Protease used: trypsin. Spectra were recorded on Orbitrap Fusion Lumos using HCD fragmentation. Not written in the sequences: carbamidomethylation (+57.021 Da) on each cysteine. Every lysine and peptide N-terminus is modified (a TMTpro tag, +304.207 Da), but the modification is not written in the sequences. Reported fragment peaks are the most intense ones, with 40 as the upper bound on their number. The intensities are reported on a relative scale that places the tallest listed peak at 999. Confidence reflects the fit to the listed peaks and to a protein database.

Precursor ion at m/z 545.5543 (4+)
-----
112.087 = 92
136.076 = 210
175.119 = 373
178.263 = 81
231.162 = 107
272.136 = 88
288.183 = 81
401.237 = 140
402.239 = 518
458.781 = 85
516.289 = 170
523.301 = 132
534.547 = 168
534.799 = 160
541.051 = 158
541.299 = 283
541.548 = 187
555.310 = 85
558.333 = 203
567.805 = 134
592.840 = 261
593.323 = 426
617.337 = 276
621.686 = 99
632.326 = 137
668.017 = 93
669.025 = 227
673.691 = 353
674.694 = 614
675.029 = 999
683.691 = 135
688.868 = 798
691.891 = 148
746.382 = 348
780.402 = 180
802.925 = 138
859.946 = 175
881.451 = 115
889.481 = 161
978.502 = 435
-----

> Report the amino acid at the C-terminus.
Arginine (R)

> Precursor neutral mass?
Using (m/z − 1.00728) × 4, the mass is 2178.188 Da.

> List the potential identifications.
RNLDIERPTYTNLNR 99%

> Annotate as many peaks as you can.
y11^2 688.87, y8 978.50, b12^3 593.32, y1 175.12, y12^2 746.38, precursor-NH3^4 541.30, y5 617.34, b7-NH3^2 592.84, immonium Y 136.08, b2-NH3 558.33, precursor-NH3^4 13C 541.55, y6 780.40, y14^2 859.95, y4 516.29, b12^2 889.48, precursor-H2O^4 541.05, b9-NH3^2 691.89, b7^3 401.24, y13^2 802.93, y10^2 632.33, y9^2 567.81, b6^2 523.30, y7 881.45, b1^2 231.16, immonium R-NH3 112.09, y2-NH3 272.14, b5^2 458.78, b11^3 555.31, b2^2 288.18

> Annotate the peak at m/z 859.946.
You are looking at y14^2 at m/z 859.946, which corresponds to the last 14 residues (NLDIERPTYTNLNR), charge 2+.

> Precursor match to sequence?
With a calculated m/z of 545.5530, the error comes to +2.3 ppm.